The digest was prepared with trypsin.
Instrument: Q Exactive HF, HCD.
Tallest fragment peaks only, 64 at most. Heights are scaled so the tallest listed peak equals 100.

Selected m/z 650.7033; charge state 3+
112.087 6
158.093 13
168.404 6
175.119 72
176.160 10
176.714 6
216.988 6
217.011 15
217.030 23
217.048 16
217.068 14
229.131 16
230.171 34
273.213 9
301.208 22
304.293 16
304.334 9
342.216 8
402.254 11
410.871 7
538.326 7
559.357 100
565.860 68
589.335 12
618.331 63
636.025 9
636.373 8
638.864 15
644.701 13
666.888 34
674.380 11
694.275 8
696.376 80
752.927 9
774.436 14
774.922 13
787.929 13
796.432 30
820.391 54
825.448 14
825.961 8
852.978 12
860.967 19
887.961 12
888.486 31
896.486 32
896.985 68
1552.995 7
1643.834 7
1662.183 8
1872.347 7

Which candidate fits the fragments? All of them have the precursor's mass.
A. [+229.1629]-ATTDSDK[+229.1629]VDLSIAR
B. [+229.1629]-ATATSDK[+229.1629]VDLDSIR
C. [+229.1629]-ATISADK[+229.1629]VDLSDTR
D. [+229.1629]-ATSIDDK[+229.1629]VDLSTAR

A ([+229.1629]-ATTDSDK[+229.1629]VDLSIAR). Per candidate, the matched b and y ions number 18 for A, 7 for B, 6 for C and 7 for D.

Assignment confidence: 0.99
Ion assignments:
- 175.119: y1
- 559.357: y5
- 674.380: y6
- 565.860: y8++
- 666.888: y10++
- 774.922: y12++
- 825.448: y13++
- 301.208: b1
- 402.254: b2
- 618.331: b4
- 820.391: b6
- 589.335: b7++
- 638.864: b8++
- 696.376: b9++
- 752.927: b10++
- 796.432: b11++
- 852.978: b12++
- 888.486: b13++
- 158.093: y1-NH3
- 229.131: y2-NH3
- 342.216: y3-NH3
- 787.929: b11-NH3++
- 273.213: a1
- 644.701: precursor-H2O+++
- 112.087: imm R-NH3
- 230.171: cleaved tag